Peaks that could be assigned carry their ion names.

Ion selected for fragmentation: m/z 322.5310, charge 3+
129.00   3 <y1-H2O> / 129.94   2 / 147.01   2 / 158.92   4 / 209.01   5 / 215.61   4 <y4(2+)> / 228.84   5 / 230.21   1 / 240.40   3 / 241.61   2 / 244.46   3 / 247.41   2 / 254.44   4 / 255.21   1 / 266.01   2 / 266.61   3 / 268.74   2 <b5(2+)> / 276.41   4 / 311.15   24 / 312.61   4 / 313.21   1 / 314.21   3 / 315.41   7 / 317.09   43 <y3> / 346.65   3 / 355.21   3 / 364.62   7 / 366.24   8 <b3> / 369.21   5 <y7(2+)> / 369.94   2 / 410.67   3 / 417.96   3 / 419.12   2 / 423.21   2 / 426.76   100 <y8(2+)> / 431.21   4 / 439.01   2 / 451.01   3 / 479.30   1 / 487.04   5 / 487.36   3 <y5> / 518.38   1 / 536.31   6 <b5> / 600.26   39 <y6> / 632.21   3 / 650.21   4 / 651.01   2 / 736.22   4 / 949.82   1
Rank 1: IDHLGIAVK
Assignment confidence: 99%
Could also be: n/a
Modifications: none; Elemental formula: C44H76N12O12; Intensity explained: 61%; Backbone bonds with an ion: 6 of 8; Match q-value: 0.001; Source protein: Methylmalonyl-CoA epimerase (mce, A0A975BNC6)

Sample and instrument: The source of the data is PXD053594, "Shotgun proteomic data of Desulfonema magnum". Organism: Desulfonema magnum str. Montpellier. Sample details: material: cells; medium: phenylacetate; extract: whole-cell lysate, in-solution tryptic digest (shotgun). Digestion enzyme: trypsin. The spectra were recorded on Bruker Daltonics amaZon series. Fragment tolerance: 0.5 m/z.